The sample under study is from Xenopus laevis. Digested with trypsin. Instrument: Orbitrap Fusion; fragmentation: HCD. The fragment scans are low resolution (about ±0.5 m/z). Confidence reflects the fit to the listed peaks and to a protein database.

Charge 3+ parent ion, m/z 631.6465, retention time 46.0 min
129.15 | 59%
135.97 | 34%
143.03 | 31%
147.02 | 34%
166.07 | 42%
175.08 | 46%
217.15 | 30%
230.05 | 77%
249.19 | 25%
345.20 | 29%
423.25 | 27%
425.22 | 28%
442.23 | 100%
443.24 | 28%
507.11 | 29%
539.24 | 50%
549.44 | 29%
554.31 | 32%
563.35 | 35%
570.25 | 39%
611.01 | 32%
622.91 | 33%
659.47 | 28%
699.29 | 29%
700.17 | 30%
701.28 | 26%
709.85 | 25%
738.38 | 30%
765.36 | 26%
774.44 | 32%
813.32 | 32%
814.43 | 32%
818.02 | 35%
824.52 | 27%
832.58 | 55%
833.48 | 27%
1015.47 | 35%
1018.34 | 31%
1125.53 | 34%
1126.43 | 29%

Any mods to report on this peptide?
No.

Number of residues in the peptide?
Residue count: 17.

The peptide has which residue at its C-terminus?
It is arginine (R).

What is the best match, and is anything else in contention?
TQPPWSAPNTNEQPGLR
Confidence: secure, 99%

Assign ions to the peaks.
  175.08 y1
  230.05 b2
  345.20 y3
  425.22 y4-NH3
  442.23 y4
  443.24 y4 13C
  563.35 y10++
  570.25 y5
  699.29 y6
  813.32 y7
  832.58 y15++
  1125.53 y10
  1126.43 y10 13C

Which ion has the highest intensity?
m/z 442.23 is assigned as y4, that is, the last 4 residues (PGLR), charge 1+.

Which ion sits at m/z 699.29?
Ion: y6. m/z: 699.29. Corresponds to the last 6 residues (EQPGLR), charge 1+.